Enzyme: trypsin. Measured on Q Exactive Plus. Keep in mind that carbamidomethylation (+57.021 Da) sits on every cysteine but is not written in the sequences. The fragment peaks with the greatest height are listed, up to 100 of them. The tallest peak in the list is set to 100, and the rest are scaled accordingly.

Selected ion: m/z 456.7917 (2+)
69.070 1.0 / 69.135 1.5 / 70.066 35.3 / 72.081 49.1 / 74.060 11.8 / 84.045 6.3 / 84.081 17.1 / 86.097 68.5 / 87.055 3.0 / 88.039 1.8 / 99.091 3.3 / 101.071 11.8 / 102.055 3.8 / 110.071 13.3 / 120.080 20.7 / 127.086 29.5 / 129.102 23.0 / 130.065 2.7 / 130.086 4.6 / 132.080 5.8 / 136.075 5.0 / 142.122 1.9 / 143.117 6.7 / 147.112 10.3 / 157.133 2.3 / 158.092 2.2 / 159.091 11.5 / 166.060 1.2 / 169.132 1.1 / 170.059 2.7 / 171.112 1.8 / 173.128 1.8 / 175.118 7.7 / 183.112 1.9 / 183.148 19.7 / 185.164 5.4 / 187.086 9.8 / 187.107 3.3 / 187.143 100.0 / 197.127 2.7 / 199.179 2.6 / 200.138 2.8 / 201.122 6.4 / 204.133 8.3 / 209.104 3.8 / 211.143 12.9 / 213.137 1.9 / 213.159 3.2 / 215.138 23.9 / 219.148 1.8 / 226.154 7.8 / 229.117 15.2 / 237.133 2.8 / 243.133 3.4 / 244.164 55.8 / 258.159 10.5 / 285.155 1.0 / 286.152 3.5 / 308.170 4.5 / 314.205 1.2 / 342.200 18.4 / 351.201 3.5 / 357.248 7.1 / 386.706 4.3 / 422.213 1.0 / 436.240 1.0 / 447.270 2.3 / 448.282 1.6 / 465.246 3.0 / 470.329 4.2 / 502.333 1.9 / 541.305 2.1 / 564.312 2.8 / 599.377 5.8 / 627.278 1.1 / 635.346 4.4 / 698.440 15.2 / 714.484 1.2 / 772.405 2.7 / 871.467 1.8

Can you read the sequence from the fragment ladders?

The precursor has m/z 456.7917 and charge 2+, which gives a neutral mass of 911.569 Da.

y series | from C-terminus | start H2O + H+ (19.018):
y1 147.112: +128.094 = K
y2 244.164: +97.052 = P
y3 357.248: +113.084 = L/I
y4 470.329: +113.081 = L/I
y5 599.377: +129.048 = E
y6 698.440: +99.063 = V
What remains between the final y ion and the whole peptide (MH+)? 214.14 = a gap that fits L/I + T (order open)

b series from the N-terminal end, starting value H+ (1.007):
b2 215.138: +214.131 = a gap that fits L/I + T (order open)
b3 314.205: +99.067 = V

Putting the steps together: <214.131>VELLPK. This is not a full sequence. Read L as L or I.

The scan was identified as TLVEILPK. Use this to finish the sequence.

TL accounts for the 214.131 gap (calc. 214.132).
Whole peptide: calculated 911.569 Da, measured 911.569.

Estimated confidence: confident
Fragment assignments:
P immonium: 70.066
V immonium: 72.081
a(1): 74.060
E-H2O immonium: 84.045
K-NH3 immonium: 84.081
L/I immonium: 86.097
E immonium: 102.055
y(1)-H2O: 129.102
y(1)-NH3: 130.086
y(1): 147.112
int(LP-CO): 183.148
int(LV-CO): 185.164
a(2): 187.143
b(2)-H2O: 197.127
int(VE-CO): 201.122
int(LP): 211.143
int(LV): 213.159
b(2): 215.138
y(2)-H2O: 226.154
int(VE): 229.117
int(EI): 243.133
y(2): 244.164
b(3): 314.205
int(LVE): 342.200
y(3): 357.248
y(4): 470.329
y(5): 599.377
y(6): 698.440